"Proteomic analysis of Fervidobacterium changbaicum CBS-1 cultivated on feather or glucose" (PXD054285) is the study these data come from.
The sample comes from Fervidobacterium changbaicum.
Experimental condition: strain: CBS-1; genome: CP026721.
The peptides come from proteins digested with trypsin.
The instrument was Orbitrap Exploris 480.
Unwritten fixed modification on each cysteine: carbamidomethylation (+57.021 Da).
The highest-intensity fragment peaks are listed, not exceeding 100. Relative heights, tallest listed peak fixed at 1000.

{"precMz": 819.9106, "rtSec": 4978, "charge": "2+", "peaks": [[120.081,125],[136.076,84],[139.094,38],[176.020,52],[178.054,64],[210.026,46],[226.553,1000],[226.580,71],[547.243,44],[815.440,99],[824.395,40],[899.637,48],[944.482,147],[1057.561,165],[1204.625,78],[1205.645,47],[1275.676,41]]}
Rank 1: FTDAFLELQNARVD (0.90)
Modifications: none
Elemental formula: C73H111N19O24
Precursor error: +1.0 ppm
Share of listed intensity explained: 32%
Protein match: Basic amino acid ABC transporter substrate-binding protein (CBS1_03555, A0ABX5QR36)
Residues: 169-182
Species: Fervidobacterium changbaicum
Peptide ends: one end was not made by the enzyme
Order not fixed by the main ion series: F1-D3, L8-D14
Peak labels: 1057.561 y9; 944.482 y8; 120.081 immonium F; 815.440 y7; 1204.625 y10; 1275.676 y11; 824.395 b7